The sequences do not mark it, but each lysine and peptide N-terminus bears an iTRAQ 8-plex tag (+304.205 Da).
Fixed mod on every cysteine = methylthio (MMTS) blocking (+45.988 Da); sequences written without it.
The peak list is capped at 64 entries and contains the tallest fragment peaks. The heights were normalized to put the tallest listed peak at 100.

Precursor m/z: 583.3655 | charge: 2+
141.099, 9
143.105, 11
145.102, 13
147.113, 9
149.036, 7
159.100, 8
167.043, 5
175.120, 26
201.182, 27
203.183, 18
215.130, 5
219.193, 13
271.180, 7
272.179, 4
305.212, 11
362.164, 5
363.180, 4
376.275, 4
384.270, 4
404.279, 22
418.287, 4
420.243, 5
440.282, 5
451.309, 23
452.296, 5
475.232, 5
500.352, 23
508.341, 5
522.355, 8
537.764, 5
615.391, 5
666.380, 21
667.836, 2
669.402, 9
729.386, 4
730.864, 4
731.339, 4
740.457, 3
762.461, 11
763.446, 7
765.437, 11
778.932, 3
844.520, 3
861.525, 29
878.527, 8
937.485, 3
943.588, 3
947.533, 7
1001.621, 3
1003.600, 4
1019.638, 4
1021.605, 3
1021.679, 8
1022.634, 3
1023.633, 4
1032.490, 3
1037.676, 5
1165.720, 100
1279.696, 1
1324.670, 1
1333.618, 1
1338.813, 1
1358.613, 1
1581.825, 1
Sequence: VFDVIIR [near certain, 99%]
Modifications: only the fixed ones | Molecular formula: C48[13C]7H92N13[15N]O13 | Monoisotopic mass: 1164.7173 Da | Mass error: -0.8 ppm | Explained intensity: 42% | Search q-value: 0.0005 | Protein match: Histidine--tRNA ligase, cytoplasmic (HARS1, P12081) | Position in protein: 76-82 | Order taken from the database: none
Annotation: {"175.120": "y1", "271.180": "y2-NH3", "305.212": "cleaved tag", "404.279": "b1", "500.352": "y4", "615.391": "y5", "666.380": "b3", "762.461": "y6", "765.437": "b4", "878.527": "b5", "1165.720": "precursor"}

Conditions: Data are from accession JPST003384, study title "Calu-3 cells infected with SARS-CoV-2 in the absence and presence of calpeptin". The sample was obtained from Homo sapiens. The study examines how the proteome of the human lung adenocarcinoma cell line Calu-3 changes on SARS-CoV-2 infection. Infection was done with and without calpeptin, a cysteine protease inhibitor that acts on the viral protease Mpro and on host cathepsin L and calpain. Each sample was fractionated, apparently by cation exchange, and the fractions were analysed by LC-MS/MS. Sample details: strain: Calu-3; material: cells. Proteins were proteolysed with trypsin. Run on TripleTOF 5600.